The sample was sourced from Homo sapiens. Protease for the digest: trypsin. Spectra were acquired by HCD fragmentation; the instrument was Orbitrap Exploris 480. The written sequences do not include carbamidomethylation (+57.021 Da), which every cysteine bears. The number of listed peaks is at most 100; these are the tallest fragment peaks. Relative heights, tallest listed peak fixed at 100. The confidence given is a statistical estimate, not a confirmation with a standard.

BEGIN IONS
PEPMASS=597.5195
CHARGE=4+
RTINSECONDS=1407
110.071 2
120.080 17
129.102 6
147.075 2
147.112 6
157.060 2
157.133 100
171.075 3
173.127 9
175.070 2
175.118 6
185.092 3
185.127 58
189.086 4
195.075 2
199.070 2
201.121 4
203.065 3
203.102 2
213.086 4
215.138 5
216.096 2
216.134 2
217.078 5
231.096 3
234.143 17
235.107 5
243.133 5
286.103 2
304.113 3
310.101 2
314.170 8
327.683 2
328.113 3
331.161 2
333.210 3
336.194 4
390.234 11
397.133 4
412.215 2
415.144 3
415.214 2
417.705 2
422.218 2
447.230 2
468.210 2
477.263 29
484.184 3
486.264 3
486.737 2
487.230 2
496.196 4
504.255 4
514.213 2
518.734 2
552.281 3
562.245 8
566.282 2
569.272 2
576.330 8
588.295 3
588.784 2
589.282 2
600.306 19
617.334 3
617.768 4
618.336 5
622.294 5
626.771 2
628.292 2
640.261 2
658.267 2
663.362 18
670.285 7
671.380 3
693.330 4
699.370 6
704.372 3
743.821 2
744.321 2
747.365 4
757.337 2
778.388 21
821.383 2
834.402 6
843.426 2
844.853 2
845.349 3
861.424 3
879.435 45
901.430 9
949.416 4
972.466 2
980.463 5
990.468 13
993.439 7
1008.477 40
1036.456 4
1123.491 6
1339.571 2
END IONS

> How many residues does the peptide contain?
Residue count: 21.

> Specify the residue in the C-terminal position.
R (arginine).

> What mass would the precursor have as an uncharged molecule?
The calculation (m/z − 1.00728) × 4 returns 2386.049 Da.

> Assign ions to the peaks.
600.306 (b5) | 120.080 (imm. F) | 901.430 (b8) | 562.245 (y10++) | 670.285 (y12++) | 175.118 (y1) | 1123.491 (y10) | 834.402 (y7) | 699.370 (b6) | 618.336 (y5) | 949.416 (y8) | 1036.456 (y9) | 617.768 (y11-H2O++) | 747.365 (y6) | 486.264 (b4) | 845.349 (y15++ M+1) | 671.380 (a6) | 417.705 (y7++) | 518.734 (y9++) | 626.771 (y11++) | 744.321 (y13++ M+1) | 743.821 (y13++) | 1339.571 (y12) | 844.853 (y15++)

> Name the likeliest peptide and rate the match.
LRTDNVSDFSESSDSENSNKR
Confidence: 0.99
Probably co-isolated: ALETDSVSGVSK, 2+, precursor 596.80. Ions: 147.112 (y1) | 185.127 (b2) | 234.143 (y2) | 314.170 (b3) | 333.210 (y3) | 390.234 (y4) | 415.214 (b4) | 477.263 (y5) | 576.330 (y6) | 663.362 (y7) | 778.388 (y8) | 879.435 (y9) | 1008.477 (y10)